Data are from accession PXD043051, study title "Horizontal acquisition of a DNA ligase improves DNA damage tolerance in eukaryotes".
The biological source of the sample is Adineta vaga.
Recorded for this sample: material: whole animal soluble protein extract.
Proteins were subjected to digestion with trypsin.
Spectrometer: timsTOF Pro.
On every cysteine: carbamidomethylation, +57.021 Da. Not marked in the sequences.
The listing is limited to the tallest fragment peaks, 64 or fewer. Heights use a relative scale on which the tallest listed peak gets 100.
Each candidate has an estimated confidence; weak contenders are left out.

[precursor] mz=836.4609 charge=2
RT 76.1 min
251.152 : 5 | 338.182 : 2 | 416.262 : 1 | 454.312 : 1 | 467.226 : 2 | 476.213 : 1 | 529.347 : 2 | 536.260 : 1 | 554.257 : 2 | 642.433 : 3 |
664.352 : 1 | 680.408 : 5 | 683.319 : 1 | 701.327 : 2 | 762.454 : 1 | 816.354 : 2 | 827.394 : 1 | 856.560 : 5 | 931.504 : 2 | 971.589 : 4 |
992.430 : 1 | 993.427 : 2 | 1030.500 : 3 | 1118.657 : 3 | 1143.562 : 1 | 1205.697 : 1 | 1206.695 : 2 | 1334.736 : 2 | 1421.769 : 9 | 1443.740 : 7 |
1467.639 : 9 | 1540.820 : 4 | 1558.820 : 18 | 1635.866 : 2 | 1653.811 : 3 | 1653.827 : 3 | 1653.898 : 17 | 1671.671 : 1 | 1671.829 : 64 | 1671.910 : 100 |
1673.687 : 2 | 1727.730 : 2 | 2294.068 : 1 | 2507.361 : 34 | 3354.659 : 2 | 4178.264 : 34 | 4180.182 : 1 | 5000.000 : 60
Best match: IHSESFDTILLAIGR
Posterior probability: 0.99
Chemical formula: C75H122N20O23
Calculated monoisotopic mass: 1670.8992 Da
Matched intensity: 40%
Bonds covered: 11 of 14
Source protein: thioredoxin-disulfide reductase (NADPH) (EDS130_LOCUS8127, A0A813XFU9)
Location: 337-351
Precursor neutral mass: 1670.907 Da
Fragment matches:
251.152 : 5 [b2] | 338.182 : 2 [b3] | 416.262 : 1 [y4] | 454.312 : 1 [unassigned] | 467.226 : 2 [b4] | 476.213 : 1 [unassigned] | 529.347 : 2 [y5] | 536.260 : 1 [unassigned] | 554.257 : 2 [b5] | 642.433 : 3 [y6] |
664.352 : 1 [b12^2+] | 680.408 : 5 [unassigned] | 683.319 : 1 [b6-H2O] | 701.327 : 2 [b6] | 762.454 : 1 [unassigned] | 816.354 : 2 [b7] | 827.394 : 1 [unassigned] | 856.560 : 5 [y8] | 931.504 : 2 [unassigned] | 971.589 : 4 [y9] |
992.430 : 1 [unassigned] | 993.427 : 2 [unassigned] | 1030.500 : 3 [b9] | 1118.657 : 3 [y10] | 1143.562 : 1 [b10] | 1205.697 : 1 [y11] | 1206.695 : 2 [y11 isotope] | 1334.736 : 2 [y12] | 1421.769 : 9 [y13] | 1443.740 : 7 [unassigned] |
1467.639 : 9 [unassigned] | 1540.820 : 4 [y14-H2O] | 1558.820 : 18 [y14] | 1635.866 : 2 [unassigned] | 1653.811 : 3 [unassigned] | 1653.827 : 3 [unassigned] | 1653.898 : 17 [unassigned] | 1671.671 : 1 [unassigned] | 1671.829 : 64 [unassigned] | 1671.910 : 100 [parent] |
1673.687 : 2 [unassigned] | 1727.730 : 2 [unassigned] | 2294.068 : 1 [unassigned] | 2507.361 : 34 [unassigned] | 3354.659 : 2 [unassigned] | 4178.264 : 34 [unassigned] | 4180.182 : 1 [unassigned] | 5000.000 : 60 [unassigned]